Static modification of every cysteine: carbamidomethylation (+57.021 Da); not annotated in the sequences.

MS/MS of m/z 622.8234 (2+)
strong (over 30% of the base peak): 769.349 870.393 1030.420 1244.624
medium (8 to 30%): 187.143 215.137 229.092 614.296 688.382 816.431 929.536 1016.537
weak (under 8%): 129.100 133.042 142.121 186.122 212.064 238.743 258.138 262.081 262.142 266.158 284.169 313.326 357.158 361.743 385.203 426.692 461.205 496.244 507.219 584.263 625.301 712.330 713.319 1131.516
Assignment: NNSLQYQLHK [high, 90%]
Monoisotopic mass: 1243.6309 Da; Precursor mass error: +1.1 ppm; Bonds covered: 5 of 9; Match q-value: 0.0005
Ion assignments: y1-H2O 129.100; b2-NH3 212.064; b2 229.092; y2-H2O 266.158; y2 284.169; precursor-NH3++ 614.296; y5 688.382; y6 816.431; y7 929.536; y8 1016.537; precursor 1244.624

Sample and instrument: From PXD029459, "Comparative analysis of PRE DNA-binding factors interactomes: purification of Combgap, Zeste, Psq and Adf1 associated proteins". The sample originates from Drosophila melanogaster. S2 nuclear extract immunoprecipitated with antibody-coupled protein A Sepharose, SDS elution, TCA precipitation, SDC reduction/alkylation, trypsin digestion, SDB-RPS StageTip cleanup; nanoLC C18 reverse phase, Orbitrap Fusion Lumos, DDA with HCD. Recorded for this sample: strain: S2 cells; material: nuclear extract; extract: immunoprecipitation eluate. Cleaved with trypsin. The spectra were recorded on Orbitrap Fusion Lumos.